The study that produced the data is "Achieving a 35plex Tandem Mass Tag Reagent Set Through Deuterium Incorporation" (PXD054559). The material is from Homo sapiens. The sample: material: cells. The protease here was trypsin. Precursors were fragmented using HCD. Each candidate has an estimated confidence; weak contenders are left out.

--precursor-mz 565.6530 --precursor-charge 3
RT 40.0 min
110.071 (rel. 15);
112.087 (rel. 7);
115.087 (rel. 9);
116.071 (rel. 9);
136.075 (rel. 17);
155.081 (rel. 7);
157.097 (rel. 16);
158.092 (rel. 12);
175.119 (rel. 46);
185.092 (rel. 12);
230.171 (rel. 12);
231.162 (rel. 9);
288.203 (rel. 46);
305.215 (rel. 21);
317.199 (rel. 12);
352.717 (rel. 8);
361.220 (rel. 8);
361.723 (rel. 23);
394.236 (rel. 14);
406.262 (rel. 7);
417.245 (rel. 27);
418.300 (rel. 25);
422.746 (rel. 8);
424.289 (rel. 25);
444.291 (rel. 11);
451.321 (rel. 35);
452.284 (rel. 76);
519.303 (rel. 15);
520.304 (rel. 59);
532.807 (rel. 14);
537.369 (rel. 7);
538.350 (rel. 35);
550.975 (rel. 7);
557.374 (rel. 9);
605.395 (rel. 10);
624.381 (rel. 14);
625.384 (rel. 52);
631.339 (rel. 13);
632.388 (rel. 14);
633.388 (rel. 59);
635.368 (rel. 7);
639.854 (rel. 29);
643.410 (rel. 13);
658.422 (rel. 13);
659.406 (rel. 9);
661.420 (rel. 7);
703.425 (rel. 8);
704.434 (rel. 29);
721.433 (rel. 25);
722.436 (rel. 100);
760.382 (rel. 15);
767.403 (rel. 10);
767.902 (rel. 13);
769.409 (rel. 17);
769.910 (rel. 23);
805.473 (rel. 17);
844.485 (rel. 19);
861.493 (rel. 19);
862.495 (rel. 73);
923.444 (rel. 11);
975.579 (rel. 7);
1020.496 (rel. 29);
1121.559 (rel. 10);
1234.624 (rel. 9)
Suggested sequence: (tmtpro)-RLTPYEVDELR (0.99)
Chemical formula: C69[13C]7H124N18[15N]2O23
Theoretical neutral mass: 1693.9324 Da
Share of listed intensity explained: 24%
Source protein: Probable ATP-dependent RNA helicase DDX17 (DDX17, Q92841)
Position in protein: 143-153
Order not shown by the fragments: L2-T3, V7-D8
Explained peaks: immonium R-NH3 112.087, immonium Y 136.075, y1-NH3 158.092, y1 175.119, b1^2+ 231.162, y2 288.203, cleaved tag 305.215, y3 417.245, b6^2+ 532.807, b2-NH3 557.374, y5 631.339, b8^2+ 639.854, b3-NH3 658.422, y6 760.382, y7 923.444, y8 1020.496, y10 1234.624